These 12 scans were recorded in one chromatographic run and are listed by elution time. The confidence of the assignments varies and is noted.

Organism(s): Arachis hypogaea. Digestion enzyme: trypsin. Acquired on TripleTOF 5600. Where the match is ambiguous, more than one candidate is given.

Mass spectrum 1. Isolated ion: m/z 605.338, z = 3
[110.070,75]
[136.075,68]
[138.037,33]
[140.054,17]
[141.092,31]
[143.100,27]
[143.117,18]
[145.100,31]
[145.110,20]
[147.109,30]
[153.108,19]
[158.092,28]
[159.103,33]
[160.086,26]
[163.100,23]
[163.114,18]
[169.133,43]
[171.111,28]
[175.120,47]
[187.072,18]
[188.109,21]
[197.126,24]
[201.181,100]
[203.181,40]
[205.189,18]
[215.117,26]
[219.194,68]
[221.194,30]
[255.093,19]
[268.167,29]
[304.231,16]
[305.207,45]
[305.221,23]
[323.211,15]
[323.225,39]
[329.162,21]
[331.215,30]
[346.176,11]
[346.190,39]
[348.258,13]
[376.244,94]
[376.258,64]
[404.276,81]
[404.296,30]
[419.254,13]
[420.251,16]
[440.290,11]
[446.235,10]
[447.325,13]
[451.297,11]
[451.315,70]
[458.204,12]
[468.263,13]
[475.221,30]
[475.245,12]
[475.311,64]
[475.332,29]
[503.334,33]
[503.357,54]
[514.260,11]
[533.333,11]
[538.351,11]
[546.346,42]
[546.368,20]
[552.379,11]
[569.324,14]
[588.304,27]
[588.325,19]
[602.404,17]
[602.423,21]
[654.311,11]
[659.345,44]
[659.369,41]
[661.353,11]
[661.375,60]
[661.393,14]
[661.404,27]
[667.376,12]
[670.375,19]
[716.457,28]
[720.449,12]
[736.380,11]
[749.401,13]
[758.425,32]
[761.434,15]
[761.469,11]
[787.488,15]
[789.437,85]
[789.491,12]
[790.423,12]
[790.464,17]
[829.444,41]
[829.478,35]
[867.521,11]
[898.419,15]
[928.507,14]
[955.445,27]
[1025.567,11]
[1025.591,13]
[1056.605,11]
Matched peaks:
175.120  y1
346.190  y4
475.221  y5
588.304  y6
659.345  y7
758.425  y8
829.444  y9
928.507  y10
1025.567  y11
376.244  b1
475.311  b2
546.346  b3
661.375  b4
789.437  b5
1056.605  b8
158.092  y1-NH3
215.117  y2-NH3
329.162  y4-NH3
458.204  y5-NH3
661.353  y14-H2O²⁺
348.258  a1
447.325  a2
761.434  a5
Rank 1: (+304.21)-AVAN(+0.98)QPVAVAIEGGGR
Reliability: 0.99
Molecular formula: C71[13C]7H132N23[15N]O25 | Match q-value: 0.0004 | Observed mass: 1812.992 Da

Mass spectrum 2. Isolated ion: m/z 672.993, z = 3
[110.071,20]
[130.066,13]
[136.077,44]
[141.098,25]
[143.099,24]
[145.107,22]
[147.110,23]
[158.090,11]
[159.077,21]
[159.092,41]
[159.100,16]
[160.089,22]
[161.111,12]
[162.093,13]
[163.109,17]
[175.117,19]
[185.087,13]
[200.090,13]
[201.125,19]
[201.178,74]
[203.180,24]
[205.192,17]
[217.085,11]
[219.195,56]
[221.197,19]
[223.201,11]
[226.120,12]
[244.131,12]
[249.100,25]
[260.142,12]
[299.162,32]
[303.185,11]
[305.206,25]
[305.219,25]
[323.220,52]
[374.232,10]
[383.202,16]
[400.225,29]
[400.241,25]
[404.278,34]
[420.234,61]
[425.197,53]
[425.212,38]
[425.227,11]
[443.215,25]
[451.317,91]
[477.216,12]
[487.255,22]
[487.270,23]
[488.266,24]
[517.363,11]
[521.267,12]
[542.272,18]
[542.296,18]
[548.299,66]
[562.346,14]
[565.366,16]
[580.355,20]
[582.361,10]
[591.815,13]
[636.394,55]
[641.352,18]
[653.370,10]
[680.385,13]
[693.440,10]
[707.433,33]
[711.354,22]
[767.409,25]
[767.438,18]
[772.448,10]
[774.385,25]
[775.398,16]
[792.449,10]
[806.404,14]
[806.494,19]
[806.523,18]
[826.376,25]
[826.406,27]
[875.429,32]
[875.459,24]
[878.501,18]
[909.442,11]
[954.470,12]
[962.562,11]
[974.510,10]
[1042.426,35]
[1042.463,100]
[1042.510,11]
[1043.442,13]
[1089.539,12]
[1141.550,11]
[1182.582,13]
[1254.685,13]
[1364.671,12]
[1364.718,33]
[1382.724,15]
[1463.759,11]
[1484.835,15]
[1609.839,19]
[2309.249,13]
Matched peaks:
175.117  y1
400.225  y4
487.270  y5
244.131  y5²⁺
774.385  y7
875.429  y8
974.510  y9
1089.539  y10
420.234  b1
548.299  b2
711.354  b3
826.376  b4
1042.463  b6
1141.550  b7
158.090  y1-NH3
383.202  y4-NH3
909.442  b5-H2O
136.077  Imm-Y
159.092  Imm-W
Rank 1: (+304.21)-N(+0.98)QYDTDVTTWSPAGR with an M+1 precursor
Reliability: 0.65
Observed mass: 2015.957 Da (M+1 peak)

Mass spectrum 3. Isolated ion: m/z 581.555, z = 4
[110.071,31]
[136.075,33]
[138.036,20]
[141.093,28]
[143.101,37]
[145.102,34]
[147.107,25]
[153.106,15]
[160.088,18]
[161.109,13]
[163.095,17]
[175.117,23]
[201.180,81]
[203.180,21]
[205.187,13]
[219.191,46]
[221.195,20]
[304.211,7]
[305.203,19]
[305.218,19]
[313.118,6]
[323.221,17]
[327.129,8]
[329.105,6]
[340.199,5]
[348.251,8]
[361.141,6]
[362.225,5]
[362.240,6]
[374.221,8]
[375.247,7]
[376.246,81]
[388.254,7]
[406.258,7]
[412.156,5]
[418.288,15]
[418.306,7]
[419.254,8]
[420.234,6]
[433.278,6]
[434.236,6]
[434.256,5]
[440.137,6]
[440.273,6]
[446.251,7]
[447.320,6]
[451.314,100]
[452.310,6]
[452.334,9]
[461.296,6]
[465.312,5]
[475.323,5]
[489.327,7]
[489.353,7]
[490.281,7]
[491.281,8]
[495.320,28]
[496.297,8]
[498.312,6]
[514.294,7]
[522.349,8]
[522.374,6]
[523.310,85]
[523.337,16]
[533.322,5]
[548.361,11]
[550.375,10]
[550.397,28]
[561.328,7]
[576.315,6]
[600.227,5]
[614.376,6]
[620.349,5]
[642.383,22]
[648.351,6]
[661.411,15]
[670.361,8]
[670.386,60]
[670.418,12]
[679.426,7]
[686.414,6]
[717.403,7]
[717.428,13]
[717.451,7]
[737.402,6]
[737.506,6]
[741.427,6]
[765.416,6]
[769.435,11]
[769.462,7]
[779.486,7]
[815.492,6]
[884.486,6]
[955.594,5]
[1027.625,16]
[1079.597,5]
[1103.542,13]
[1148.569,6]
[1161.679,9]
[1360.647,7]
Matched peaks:
451.314  y1
550.397  y2
779.486  y4
1079.597  y7
648.351  y9²⁺
376.246  b1
523.310  b2
670.386  b3
769.462  b4
884.486  b5
661.411  y3-NH3
348.251  a1
495.320  a2
642.383  a3
Rank 1: (+304.21)-AFFVN(+0.98)SGSEANDTQVK(+304.21)
Reliability: 0.80
Observed mass: 2322.191 Da

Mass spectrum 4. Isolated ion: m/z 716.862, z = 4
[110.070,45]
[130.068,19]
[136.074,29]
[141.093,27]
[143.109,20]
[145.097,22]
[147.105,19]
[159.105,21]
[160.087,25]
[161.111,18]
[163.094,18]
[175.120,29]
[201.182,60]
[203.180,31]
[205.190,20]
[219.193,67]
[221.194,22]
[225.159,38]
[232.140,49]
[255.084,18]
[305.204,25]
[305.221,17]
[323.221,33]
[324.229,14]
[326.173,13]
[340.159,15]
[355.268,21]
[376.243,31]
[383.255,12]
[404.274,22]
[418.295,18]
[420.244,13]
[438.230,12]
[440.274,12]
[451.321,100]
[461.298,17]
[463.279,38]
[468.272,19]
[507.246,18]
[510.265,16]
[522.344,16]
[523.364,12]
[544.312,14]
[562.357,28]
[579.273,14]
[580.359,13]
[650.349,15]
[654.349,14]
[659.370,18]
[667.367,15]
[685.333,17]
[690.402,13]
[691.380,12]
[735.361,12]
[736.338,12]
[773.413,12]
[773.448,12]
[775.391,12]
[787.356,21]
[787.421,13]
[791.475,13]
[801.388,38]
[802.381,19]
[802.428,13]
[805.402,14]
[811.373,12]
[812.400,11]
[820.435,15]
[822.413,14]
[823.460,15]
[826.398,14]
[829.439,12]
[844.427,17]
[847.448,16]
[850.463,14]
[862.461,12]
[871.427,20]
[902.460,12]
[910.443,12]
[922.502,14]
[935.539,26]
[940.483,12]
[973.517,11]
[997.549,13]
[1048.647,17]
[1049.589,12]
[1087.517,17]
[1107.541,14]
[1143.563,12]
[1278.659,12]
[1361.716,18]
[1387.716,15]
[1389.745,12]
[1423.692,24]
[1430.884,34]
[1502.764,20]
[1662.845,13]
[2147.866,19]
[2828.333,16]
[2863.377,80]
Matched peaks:
175.120  y1
232.140  y2
1387.716  y12
1502.764  y13
1087.517  y19²⁺
376.243  b1
463.279  b2
562.357  b3
690.402  b4
922.502  b6
801.388  y7-NH3
1143.563  y10-NH3
773.448  b5-H2O
110.070  Imm-H
Rank 1: (+304.21)-ASVQTMSNHTDQVWGVAFRPDGR with an M+1 precursor
Reliability: 0.85
Molecular formula: C116[13C]7H191N38[15N]O38S | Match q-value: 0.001 | Observed mass: 2863.419 Da (M+1 peak)

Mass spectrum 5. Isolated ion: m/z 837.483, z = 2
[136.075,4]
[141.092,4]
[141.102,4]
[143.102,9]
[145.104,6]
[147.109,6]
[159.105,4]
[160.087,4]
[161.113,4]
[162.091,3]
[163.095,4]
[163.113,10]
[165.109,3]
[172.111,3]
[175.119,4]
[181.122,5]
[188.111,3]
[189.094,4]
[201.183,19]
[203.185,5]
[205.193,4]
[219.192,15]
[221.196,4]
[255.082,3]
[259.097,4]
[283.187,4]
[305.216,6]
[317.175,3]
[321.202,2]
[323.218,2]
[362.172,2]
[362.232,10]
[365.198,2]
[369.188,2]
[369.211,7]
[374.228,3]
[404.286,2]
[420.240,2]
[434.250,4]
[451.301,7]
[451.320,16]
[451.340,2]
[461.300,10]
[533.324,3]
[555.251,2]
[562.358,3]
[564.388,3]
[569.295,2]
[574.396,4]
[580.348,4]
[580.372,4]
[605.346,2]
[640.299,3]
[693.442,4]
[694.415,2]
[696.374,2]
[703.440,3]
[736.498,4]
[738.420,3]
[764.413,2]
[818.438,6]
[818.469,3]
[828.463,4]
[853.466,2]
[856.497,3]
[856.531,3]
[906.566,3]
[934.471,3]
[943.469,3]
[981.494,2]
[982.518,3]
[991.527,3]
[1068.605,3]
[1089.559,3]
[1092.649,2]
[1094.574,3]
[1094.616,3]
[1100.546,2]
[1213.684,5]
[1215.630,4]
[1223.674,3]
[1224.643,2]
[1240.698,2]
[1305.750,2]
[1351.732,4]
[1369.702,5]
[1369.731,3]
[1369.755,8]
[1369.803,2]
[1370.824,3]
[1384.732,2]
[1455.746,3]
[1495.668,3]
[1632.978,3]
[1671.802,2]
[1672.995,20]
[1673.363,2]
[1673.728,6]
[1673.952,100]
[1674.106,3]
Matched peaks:
451.320  y1
580.372  y2
693.442  y3
856.497  y4
574.396  b2
703.440  b3
818.469  b4
1094.616  b6
1223.674  b7
420.240  y4-NH3²⁺
136.075  Imm-Y
305.216  cleaved tag
Rank 1: (+304.21)-LREDYIQ(+0.98)K(+304.21)
Reliability: 0.70
Observed mass: 1672.951 Da

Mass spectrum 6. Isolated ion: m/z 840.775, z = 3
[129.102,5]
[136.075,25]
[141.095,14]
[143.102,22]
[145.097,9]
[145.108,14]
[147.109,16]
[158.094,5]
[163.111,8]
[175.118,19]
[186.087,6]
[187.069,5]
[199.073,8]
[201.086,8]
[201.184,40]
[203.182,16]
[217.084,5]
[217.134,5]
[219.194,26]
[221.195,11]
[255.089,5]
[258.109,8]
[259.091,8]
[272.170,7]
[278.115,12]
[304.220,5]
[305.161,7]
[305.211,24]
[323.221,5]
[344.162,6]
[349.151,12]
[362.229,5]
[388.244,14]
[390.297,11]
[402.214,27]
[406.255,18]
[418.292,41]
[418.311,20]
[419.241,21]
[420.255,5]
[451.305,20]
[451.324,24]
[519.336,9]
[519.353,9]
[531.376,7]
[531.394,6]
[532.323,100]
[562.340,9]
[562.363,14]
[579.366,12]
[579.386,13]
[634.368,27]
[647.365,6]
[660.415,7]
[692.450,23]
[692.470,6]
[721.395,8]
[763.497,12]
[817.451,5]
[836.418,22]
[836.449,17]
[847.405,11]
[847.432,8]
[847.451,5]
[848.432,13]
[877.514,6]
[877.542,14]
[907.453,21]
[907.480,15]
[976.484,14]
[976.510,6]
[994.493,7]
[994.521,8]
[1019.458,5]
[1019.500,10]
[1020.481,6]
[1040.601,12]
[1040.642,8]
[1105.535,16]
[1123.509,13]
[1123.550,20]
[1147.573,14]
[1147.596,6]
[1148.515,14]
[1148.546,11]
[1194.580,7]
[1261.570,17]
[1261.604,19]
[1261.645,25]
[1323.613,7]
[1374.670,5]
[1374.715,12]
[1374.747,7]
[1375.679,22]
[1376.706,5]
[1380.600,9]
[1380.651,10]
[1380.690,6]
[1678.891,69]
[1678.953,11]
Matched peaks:
451.324  y1
579.386  y2
692.470  y3
763.497  y4
877.542  y5
1040.601  y6
406.255  b1
519.336  b2
634.368  b3
721.395  b4
836.418  b5
907.480  b6
994.493  b7
1123.550  b8
1194.580  b9
1323.613  b10
1380.651  b11
562.340  y2-NH3
976.484  b7-H2O
1105.535  b8-H2O
258.109  int. AEG
349.151  int. YNA
136.075  Imm-Y
305.211  cleaved tag
Rank 1: (+304.21)-TIDSN(+0.98)ASEAEGVYNALQK(+304.21) with an M+1 precursor
Reliability: 0.90
Molecular formula: C94[13C]14H175N27[15N]2O39 | Protein: Uncharacterized protein (Ahy_A04g017076, A0A445D9V9) | Taxon: Arachis hypogaea | Observed mass: 2519.303 Da (M+1 peak)

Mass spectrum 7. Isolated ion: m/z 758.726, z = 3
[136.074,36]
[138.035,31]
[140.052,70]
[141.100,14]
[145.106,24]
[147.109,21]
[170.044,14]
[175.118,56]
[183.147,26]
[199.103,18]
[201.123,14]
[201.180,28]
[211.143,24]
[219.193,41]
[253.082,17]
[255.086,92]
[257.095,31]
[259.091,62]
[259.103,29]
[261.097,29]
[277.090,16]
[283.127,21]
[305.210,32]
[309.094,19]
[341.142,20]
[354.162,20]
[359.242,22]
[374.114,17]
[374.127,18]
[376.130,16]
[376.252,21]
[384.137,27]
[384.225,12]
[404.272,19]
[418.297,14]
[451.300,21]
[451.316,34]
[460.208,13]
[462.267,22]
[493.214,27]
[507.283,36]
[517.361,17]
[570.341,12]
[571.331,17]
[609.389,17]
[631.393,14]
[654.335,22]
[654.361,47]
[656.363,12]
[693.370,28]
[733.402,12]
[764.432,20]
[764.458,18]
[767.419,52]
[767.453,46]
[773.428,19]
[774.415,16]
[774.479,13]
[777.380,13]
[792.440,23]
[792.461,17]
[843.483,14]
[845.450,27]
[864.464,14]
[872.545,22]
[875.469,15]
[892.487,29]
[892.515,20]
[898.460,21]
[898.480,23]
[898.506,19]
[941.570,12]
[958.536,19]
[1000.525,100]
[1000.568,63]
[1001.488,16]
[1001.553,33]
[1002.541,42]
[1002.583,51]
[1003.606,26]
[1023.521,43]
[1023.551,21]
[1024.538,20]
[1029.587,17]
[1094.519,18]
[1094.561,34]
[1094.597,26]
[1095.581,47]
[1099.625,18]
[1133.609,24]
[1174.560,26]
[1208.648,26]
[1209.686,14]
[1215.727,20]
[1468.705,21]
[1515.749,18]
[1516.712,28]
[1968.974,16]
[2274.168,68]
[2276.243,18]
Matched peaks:
175.118  y1
462.267  y4
1000.525  y9
1099.625  y10
376.252  b1
507.283  b2
654.361  b3
767.453  b4
898.480  b5
1174.560  b7
305.210  cleaved tag
Rank 1: (+304.21)-AMFLMM(+15.99)EVPENVVLSSR with an M+1 precursor
Reliability: 0.85
Molecular formula: C92[13C]7H165N24[15N]O29S3 | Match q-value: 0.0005 | Observed mass: 2273.156 Da (M+1 peak)

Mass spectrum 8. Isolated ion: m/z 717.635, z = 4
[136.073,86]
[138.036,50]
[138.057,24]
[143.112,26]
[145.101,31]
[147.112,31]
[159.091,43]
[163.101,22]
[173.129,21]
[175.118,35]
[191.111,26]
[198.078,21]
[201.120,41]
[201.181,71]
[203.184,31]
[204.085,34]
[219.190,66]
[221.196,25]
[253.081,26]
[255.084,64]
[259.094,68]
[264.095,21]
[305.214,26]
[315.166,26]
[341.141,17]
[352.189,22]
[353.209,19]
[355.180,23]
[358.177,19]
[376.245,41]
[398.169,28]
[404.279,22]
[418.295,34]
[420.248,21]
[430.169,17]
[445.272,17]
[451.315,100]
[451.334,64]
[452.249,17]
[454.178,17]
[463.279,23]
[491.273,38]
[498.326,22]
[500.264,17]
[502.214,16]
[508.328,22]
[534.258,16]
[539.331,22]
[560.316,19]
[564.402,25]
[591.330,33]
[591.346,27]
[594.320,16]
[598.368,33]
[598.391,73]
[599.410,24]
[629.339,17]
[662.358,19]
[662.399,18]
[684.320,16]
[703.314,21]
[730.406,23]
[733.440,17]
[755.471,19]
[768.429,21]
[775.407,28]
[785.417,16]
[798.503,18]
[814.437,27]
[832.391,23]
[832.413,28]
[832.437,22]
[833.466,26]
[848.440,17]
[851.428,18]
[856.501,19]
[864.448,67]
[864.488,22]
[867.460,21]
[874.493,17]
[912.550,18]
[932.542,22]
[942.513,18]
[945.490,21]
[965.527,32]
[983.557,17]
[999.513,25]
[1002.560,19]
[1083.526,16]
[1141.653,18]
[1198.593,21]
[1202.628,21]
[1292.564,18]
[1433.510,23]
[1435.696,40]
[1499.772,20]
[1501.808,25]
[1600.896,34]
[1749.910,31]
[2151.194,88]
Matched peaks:
451.315  y1
598.391  y2
798.503  y4
912.550  y5
1141.653  y8
1002.560  y16²⁺
376.245  b1
463.279  b2
591.346  b3
864.448  b6
445.272  b2-H2O
136.073  Imm-Y
305.214  cleaved tag
Rank 1: (+304.21)-ASQASDYTSIN(+0.98)GILGTANSIFK(+304.21)
Reliability: 0.85
Molecular formula: C112[13C]14H203N31[15N]2O42 | Observed mass: 2866.511 Da

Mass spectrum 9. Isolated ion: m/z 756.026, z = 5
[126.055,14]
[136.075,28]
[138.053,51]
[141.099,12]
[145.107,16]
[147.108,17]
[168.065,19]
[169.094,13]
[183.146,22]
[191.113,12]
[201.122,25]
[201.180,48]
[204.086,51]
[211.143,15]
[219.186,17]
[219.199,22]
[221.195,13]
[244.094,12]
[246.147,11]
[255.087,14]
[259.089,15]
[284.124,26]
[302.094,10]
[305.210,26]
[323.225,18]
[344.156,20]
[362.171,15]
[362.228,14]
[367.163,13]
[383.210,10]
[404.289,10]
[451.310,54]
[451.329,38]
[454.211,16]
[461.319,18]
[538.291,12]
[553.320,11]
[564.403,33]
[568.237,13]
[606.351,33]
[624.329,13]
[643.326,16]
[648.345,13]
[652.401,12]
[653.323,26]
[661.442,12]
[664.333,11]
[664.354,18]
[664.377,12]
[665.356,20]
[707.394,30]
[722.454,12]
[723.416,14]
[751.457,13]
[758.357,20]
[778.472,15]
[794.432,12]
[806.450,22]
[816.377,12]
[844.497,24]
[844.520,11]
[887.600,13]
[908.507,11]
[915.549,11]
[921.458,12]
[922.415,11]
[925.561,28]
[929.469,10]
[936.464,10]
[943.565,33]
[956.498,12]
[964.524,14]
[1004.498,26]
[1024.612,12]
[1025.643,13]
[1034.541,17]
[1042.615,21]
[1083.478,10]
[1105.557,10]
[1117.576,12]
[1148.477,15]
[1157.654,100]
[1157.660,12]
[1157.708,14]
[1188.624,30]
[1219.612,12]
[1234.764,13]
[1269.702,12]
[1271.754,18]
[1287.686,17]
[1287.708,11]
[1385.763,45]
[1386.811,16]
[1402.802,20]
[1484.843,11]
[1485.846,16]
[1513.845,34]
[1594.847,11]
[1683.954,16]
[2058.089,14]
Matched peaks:
451.310  y1
564.403  y2
925.561  y5
1234.764  y8
461.319  b1
844.497  b6
943.565  b7
1042.615  b8
1157.660  b9
1385.763  b11
1513.845  b12
1683.954  b14
1024.612  b8-H2O
Rank 1: (+304.21)-RPGGTAVVDLDQVANDILSSIN(+0.98)PIVFDVLK(+304.21) with an M+1 precursor
Reliability: 0.35
Other contenders: (+304.21)-RPGGTAVVDLDQVAN(+0.98)DILSSINPIVFDVLK(+304.21) with an M+1 precursor (0.35); (+304.21)-RPGGTAVVDLDQVAN(+0.98)DILSSIN(+0.98)PIVFDVLK(+304.21) (0.15)
Observed mass: 3775.094 Da (M+1 peak)

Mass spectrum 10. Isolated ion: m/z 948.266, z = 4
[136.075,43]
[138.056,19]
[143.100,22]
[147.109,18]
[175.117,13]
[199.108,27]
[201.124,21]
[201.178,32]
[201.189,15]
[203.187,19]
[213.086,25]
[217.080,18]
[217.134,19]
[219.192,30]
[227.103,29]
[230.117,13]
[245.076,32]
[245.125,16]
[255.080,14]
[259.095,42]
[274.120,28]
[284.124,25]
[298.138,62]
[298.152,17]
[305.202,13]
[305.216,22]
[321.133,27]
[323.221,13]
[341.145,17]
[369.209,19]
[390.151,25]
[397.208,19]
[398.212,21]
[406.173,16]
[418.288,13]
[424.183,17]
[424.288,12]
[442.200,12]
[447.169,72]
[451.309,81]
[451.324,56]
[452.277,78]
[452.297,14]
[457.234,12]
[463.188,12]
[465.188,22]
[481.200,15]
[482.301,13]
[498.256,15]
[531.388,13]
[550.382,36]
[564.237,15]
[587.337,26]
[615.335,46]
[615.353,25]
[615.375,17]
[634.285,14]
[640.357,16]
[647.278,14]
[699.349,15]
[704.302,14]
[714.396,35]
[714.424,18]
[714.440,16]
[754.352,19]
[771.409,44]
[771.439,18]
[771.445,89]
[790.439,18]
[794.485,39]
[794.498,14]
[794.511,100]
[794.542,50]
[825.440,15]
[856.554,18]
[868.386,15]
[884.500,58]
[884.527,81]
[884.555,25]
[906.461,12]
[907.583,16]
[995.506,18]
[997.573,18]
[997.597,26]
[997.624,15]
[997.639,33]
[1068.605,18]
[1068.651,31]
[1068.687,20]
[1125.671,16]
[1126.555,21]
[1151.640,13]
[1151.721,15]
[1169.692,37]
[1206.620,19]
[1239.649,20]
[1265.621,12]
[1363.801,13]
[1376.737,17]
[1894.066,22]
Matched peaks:
451.324  y1
550.382  y2
794.511  y4
907.583  y5
1363.801  y9
452.277  b1
615.353  b2
714.424  b3
771.439  b4
884.527  b5
997.597  b6
1068.651  b7
1169.692  b8
424.288  a1
230.117  int. AGT
284.124  int. PDA
341.145  int. PDAG
397.208  int. PEAV
457.234  int. VLN(+0.98)E
136.075  Imm-Y
305.216  cleaved tag
Rank 1: (+304.21)-FYVGLLATPDAGTGYVTPEAVLN(+0.98)EVLPFVK(+304.21)
Reliability: 0.65
Other contenders: (+304.21)-FYVGLLATPDAGTGYVTPEAVLNEVLPFVK(+304.21) with an M+1 precursor (0.15)
Observed mass: 3789.035 Da

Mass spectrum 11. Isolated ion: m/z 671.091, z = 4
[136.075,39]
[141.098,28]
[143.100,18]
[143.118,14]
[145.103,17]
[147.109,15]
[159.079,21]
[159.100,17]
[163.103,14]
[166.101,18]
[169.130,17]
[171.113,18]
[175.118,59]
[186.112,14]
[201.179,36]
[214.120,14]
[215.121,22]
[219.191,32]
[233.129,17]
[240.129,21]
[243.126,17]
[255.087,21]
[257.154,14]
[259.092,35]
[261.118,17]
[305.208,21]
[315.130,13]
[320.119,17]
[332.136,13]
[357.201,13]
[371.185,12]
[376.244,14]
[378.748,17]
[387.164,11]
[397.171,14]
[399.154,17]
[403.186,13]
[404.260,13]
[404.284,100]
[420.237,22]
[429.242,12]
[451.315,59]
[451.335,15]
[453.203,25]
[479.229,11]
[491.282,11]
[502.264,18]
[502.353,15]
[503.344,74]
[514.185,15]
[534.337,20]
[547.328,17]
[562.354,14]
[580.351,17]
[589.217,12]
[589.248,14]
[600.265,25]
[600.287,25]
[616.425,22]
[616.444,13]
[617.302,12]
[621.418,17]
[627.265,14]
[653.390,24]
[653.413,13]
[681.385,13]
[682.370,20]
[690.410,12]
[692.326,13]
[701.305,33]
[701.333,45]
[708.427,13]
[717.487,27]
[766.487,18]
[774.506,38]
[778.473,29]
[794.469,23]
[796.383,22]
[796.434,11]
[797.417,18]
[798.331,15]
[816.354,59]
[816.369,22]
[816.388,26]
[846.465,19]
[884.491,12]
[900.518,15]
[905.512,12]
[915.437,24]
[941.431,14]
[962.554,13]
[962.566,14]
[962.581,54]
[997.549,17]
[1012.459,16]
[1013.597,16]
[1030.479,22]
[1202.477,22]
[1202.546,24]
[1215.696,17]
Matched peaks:
175.118  y1
453.203  y3
600.287  y4
701.333  y5
816.354  y6
915.437  y7
1202.477  y10
404.284  b1
503.344  b2
616.425  b3
717.487  b4
774.506  b5
962.566  b7
798.331  y6-H2O
1215.696  b10-H2O
136.075  Imm-Y
Rank 1: (+304.21)-VVITGMGLASVFGN(+0.98)DVDTFYDR
Reliability: 0.50
Other contenders: (+304.21)-VVITGMGLASVFGNDVDTFYDR with an M+1 precursor (0.40)
Observed mass: 2680.335 Da

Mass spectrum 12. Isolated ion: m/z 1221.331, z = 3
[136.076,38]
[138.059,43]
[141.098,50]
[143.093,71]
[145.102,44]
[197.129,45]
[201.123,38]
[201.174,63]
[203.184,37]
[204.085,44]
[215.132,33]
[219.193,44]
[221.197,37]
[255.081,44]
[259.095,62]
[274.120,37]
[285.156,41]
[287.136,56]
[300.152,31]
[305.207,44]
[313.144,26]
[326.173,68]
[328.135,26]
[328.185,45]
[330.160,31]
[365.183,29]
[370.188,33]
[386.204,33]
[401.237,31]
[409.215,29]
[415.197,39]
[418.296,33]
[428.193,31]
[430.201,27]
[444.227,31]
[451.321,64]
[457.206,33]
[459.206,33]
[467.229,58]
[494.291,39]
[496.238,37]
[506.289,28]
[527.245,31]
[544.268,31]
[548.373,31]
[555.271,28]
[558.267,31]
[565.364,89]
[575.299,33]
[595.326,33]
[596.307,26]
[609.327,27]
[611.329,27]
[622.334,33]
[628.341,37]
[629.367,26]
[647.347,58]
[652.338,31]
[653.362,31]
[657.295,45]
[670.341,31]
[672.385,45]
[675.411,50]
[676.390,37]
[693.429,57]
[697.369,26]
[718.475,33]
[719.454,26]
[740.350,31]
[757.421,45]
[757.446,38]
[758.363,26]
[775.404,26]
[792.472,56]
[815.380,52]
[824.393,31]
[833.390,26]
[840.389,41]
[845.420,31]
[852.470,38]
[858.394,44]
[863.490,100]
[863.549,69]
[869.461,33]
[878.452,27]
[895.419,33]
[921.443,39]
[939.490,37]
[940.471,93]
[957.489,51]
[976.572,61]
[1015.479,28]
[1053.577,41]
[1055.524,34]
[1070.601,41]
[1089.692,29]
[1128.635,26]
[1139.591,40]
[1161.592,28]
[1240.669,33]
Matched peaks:
451.321  y1
565.364  y2
693.429  y3
792.472  y4
1089.692  y7
287.136  b3
544.268  b6
858.394  b8
957.489  b9
675.411  y3-H2O
676.390  y3-NH3
757.446  y11-H2O²⁺
527.245  b6-NH3
840.389  b8-H2O
1139.591  b11-H2O
136.076  Imm-Y
Rank 1: TANLGSWQVISPVETVGYVEVVDELLAVQNK(+304.21)
Reliability: 0.75
Observed mass: 3660.971 Da